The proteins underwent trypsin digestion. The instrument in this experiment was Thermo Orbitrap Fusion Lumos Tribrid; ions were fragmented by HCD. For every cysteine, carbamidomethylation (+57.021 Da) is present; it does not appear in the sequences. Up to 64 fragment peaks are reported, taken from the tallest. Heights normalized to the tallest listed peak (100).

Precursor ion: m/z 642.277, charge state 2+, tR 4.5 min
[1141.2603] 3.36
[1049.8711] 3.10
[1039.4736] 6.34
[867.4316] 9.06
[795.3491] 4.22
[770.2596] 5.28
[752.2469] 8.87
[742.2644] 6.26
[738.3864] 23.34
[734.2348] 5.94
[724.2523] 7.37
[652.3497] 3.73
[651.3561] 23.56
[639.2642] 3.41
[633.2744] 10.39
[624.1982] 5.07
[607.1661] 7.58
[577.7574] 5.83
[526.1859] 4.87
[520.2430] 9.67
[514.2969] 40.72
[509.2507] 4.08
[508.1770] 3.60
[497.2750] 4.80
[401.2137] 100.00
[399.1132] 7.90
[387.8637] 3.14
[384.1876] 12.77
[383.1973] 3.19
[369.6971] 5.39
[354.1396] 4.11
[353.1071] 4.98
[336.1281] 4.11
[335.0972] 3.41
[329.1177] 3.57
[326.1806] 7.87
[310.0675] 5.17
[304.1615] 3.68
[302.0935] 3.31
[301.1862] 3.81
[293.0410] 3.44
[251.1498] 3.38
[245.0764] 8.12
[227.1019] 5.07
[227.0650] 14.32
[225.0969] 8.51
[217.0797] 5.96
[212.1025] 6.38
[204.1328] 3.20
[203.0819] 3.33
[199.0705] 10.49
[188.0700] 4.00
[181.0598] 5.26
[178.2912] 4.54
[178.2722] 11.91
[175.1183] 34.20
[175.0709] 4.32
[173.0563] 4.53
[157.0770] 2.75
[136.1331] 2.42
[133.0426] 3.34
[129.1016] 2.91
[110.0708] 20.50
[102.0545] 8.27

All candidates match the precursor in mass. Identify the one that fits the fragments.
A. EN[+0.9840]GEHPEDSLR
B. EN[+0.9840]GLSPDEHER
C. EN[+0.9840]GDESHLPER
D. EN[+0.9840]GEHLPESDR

C, peptide EN[+0.9840]GDESHLPER.

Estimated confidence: 0.99
Labelled peaks:
mz,ion
102.0545,a1
110.0708,immonium H
173.0563,internal-N[+0.9840]G
175.1183,y1
217.0797,a2
225.0969,internal-SH
227.0650,b2-H2O
227.1019,internal-PE
245.0764,b2
251.1498,internal-HL
302.0935,b3
304.1615,y2
326.1806,y5++
336.1281,internal-ESH-H2O
354.1396,internal-ESH
369.6971,y6++
384.1876,y3-NH3
399.1132,b4-H2O
401.2137,y3
497.2750,y4-NH3
514.2969,y4
520.2430,y9++
577.7574,y10++
633.2744,precursor-H2O++
651.3561,y5
738.3864,y6
742.2644,a7
752.2469,b7-H2O
770.2596,b7
867.4316,y7
1039.4736,y9